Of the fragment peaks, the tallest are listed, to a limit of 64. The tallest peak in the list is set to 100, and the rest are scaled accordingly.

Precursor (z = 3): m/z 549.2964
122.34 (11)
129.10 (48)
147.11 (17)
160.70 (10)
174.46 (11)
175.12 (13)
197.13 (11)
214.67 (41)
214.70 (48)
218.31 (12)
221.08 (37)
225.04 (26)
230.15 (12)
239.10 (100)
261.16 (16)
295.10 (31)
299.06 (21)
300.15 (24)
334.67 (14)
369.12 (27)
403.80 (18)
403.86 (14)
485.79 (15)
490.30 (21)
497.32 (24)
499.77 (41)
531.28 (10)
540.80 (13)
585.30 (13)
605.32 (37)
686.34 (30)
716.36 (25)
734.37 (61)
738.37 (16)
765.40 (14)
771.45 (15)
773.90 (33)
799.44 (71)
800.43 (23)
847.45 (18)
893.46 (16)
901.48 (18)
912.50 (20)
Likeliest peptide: VAERETLLEDTKNK [99%]
PTMs: none
Formula: C69H120N20O26
Calculated monoisotopic mass: 1644.8683 Da
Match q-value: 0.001
Organism: Saccharomyces cerevisiae
Observed mass: 1644.867 Da
Order not shown by the fragments: A2-E3, R4-E5, T11-K12
Labelled peaks:
- y1-H2O, 129.10
- y1, 147.11
- y2, 261.16
- b3, 300.15
- b6-H2O^2, 334.67
- y4, 490.30
- b5, 585.30
- y5, 605.32
- b6, 686.34
- y6-H2O, 716.36
- y6, 734.37
- y13-NH3^2, 765.40
- y13^2, 773.90
- b7, 799.44
- y7, 847.45
- b8, 912.50

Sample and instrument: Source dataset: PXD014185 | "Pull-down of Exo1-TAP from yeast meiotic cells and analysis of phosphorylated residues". Derived from Saccharomyces cerevisiae. Study of how the Cdc5 kinase phosphorylates the nuclease Exo1 during meiotic recombination in budding yeast. TAP-tagged Exo1 was pulled down from synchronous ndt80-deleted meiotic cells after induction of CDC5, and the gel band was analysed to map phosphorylated residues. Sample conditions: strain: VBD2070; material: meiotic cells; genotype: ndt80 deletion, Exo1-TAP, inducible CDC5; treatment: CDC5 induction; time: 8 h 15 min in meiosis (1 h 15 min after CDC5 induction); medium: sporulation medium; extract: Exo1-TAP pull-down, excised gel band. The proteins were cleaved with trypsin. Spectra from Q Exactive HF-X, fragmentation method HCD.